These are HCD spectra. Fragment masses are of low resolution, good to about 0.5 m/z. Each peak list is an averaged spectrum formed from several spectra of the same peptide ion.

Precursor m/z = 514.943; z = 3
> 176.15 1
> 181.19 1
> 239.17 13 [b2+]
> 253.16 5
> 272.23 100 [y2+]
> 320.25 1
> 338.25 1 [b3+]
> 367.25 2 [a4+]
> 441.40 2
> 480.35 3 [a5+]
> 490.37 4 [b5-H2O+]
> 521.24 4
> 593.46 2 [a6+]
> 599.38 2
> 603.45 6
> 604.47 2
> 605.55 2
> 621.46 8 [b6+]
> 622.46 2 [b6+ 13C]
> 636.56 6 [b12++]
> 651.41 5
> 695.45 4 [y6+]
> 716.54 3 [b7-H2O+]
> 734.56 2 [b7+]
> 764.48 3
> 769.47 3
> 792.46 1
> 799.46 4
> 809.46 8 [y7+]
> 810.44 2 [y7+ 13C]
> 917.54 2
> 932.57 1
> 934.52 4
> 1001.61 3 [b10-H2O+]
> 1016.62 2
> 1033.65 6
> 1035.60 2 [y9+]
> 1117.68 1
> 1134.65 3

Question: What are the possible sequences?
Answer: HTVGLLLNGNHDPR
P(correct): 0.99